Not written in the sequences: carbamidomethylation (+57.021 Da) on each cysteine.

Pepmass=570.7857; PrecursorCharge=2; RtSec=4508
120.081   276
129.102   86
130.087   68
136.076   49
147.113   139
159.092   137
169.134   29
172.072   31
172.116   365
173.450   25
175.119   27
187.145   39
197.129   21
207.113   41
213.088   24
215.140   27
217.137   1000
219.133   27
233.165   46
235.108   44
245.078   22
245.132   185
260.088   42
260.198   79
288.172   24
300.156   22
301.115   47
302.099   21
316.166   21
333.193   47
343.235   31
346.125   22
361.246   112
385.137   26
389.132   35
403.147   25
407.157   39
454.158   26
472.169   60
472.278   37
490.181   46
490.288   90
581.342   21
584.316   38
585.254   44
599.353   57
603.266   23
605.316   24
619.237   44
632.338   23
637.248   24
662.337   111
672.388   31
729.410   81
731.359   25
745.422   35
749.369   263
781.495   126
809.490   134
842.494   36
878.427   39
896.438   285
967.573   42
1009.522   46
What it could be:
1. MLFSGDETLK [0.99]
Modifications: none; Theoretical neutral mass: 1139.5533 Da; Matched intensity: 64%; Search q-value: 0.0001; From protein: ABC transporter, ATP-binding protein (HMPREF0397_0640, D5RBQ5); Organism: Fusobacterium nucleatum; Neutral mass: 1139.557 Da; Order not shown by the fragments: none
Fragment assignments:
ion	m/z
imm F	120.08
y1-H2O	129.10
y1-NH3	130.09
y1	147.11
internal TL-CO	187.15
internal TL-H2O	197.13
internal FS-CO	207.11
internal TL	215.14
a2	217.14
internal FS	235.11
internal DE	245.08
b2	245.13
internal SGD	260.09
y2	260.20
internal GDE	302.10
y3-H2O	343.24
internal DET	346.13
y3	361.25
internal SGDE	389.13
internal GDET	403.15
internal FSGD	407.16
y4-H2O	472.28
y4	490.29
y5	605.32
y6	662.34
y7-H2O	731.36
y7	749.37
y8-H2O	878.43
y8	896.44
y9	1009.52

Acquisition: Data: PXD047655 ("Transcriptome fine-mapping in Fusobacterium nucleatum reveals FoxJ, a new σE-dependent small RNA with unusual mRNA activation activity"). The material is from Fusobacterium nucleatum subsp. nucleatum ATCC 23726. Sample details: strain: ATCC 23726; material: cells; genome: NZ_CP028109.1. Enzyme used for proteolysis: trypsin. Note that the data were acquired on Orbitrap Fusion with HCD fragmentation.